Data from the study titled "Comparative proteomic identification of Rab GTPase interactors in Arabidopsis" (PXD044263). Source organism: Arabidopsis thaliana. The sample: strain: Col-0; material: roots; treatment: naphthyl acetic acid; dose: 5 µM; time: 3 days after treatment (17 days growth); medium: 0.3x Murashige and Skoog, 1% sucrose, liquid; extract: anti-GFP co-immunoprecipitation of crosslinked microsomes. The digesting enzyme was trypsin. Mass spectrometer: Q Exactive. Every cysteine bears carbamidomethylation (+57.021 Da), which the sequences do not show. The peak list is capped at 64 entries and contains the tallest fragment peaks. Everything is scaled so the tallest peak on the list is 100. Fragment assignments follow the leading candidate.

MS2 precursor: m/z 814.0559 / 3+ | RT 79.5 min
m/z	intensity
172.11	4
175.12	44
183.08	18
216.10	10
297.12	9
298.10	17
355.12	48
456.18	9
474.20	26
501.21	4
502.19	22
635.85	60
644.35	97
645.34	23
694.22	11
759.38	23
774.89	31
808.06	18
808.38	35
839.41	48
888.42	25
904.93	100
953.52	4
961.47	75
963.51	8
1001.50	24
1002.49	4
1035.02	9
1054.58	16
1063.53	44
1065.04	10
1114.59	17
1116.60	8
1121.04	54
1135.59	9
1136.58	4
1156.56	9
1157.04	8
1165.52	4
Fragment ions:
175.12,y1
644.35,y5
759.38,y6
888.42,y7
1001.50,y8
1114.59,y9
635.85,y10(2+)
774.89,y12(2+)
839.41,y13(2+)
904.93,y14(2+)
961.47,y15(2+)
1035.02,y16(2+)
1063.53,y17(2+)
1121.04,y18(2+)
1156.56,y19(2+)
183.08,b2-17
297.12,b3-18
298.10,b3-17
355.12,b4-17
501.21,b5-18
502.19,b5-17
172.11,a2
808.06,precursor-18(3+)
808.38,precursor-17(3+)
Rank 1: QADGFLMEYDRLLEDNQNLR
Confidence: 99%
Alternative assignments: none found
Bonds covered: 15 of 19
Stretches of unproven order: Y9-D10, N16-L19